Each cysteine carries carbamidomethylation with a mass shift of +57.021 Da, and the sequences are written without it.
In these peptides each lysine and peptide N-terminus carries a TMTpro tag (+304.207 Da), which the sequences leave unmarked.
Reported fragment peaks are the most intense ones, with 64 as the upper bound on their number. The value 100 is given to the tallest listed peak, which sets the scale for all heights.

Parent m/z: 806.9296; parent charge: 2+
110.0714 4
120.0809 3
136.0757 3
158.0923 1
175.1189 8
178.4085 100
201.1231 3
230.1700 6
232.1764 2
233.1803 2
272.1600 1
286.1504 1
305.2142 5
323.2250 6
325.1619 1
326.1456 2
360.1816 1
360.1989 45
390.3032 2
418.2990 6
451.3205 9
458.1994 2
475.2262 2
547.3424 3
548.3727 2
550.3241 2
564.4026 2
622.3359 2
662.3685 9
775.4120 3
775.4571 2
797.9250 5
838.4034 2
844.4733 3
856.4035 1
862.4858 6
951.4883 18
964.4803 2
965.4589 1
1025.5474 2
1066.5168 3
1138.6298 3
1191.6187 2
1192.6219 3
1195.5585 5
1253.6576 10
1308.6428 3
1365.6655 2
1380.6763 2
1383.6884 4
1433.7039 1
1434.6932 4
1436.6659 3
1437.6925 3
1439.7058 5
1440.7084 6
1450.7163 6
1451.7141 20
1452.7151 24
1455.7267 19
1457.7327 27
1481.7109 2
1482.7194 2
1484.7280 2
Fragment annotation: y1 +R 175.12; y3 +GQ 360.20; y4 +D 475.23; y7 +SYL 838.40; y8 +L 951.49; y9 +D 1066.52; y10 +E 1195.56; b1 +L 418.30; b2 +E 547.34; b3 +D 662.37; b4 +L 775.46; b5 +S 862.49; b6 +Y 1025.55; b7 +L 1138.63; b8 +D 1253.66; y1-NH3 158.09; y2-NH3 286.15; y4-NH3 458.20; b5-H2O 844.47; a1 390.30; precursor-H2O 2+ 797.93; immonium Y 136.08; cleaved tag 305.21
Putative peptide: LEDLSYLDGQR
How sure: 0.99
Mods: only the fixed ones
Precursor mass error: +1.1 ppm
Matched intensity: 33%
Bond coverage: 9 of 10
Protein match: Protein TANC1 (TANC1, Q9C0D5)
Organism: Homo sapiens
Stretches of unproven order: G9-Q10

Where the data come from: Sample organism: Homo sapiens. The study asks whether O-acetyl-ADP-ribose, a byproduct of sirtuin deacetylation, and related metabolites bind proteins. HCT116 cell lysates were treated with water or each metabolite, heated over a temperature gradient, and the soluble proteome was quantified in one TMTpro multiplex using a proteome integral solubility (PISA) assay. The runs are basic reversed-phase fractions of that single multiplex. Recorded for this sample: strain: HCT116; material: cell lysate; extract: soluble fraction after 48-58 °C heat gradient; multiplexed treatments: water control, O-acetyl-ADP-ribose, ADP-ribose, nicotinamide, NAD, AMP (1 mM each). Protease used: trypsin. For these measurements the instrument was Orbitrap Fusion Lumos and fragmentation was done by HCD.